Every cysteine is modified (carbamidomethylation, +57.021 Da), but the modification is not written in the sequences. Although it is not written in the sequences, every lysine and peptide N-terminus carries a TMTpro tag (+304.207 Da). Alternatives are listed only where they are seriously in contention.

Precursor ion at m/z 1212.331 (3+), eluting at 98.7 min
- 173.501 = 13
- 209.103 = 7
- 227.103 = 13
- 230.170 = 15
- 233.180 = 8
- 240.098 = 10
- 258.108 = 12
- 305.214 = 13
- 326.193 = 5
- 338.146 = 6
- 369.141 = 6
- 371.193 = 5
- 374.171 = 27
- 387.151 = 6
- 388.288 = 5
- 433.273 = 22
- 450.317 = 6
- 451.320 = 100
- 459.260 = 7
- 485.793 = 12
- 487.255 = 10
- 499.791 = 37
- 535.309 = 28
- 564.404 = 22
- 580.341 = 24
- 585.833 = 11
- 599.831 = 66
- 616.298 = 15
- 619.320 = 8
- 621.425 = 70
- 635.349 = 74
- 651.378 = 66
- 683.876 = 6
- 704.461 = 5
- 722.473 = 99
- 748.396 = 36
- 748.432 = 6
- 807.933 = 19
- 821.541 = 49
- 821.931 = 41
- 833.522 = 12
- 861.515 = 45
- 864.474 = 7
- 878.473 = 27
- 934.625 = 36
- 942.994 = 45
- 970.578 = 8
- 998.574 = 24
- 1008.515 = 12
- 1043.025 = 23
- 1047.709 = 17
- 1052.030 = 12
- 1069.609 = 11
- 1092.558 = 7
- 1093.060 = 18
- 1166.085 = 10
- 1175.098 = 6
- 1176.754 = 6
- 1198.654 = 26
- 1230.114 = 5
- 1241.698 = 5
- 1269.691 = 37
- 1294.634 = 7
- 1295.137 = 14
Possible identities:
- QFAPIHAEAPEFIEMSVEQEILVTGIK, high, 99%
Elemental formula: C154[13C]14H266N34[15N]4O48S
Explained intensity: 92%
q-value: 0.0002
Residues whose order the peaks leave open: V17-E18
Ions assigned: 451.320 = y1, 564.404 = y2, 621.425 = y3, 722.473 = y4, 821.541 = y5, 934.625 = y6, 1047.709 = y7, 1176.754 = y8, 433.273 = b1, 580.341 = b2, 651.378 = b3, 748.432 = b4, 861.515 = b5, 998.574 = b6, 499.791 = b6++, 1069.609 = b7, 535.309 = b7++, 1198.654 = b8, 599.831 = b8++, 1269.691 = b9, 635.349 = b9++, 683.876 = b10++, 748.396 = b11++, 821.931 = b12++, 878.473 = b13++, 942.994 = b14++, 1008.515 = b15++, 1052.030 = b16++, 1166.085 = b18++, 1230.114 = b19++, 1294.634 = b20++, 704.461 = y4-H2O, 1043.025 = b16-H2O++, 1092.558 = b17-H2O++, 1093.060 = b17-NH3++, 833.522 = a5, 970.578 = a6, 1241.698 = a9, 209.103 = internal-HA, 227.103 = internal-PE, 240.098 = internal-EQ-H2O, 258.108 = internal-EQ, 338.146 = internal-HAE, 369.141 = internal-EQE-H2O, 371.193 = internal-QEI, 374.171 = internal-PEF, 387.151 = internal-EQE, 487.255 = internal-PEFI, 616.298 = internal-PEFIE, 619.320 = internal-PIHAEA, 305.214 = whole tag, 1295.137 = b20++ 13C

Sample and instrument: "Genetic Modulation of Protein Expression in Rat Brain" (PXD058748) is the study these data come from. The sample was obtained from Rattus norvegicus. Experimental condition: material: whole brain. Protein cleavage by trypsin. Recorded with HCD fragmentation (instrument: Orbitrap Fusion).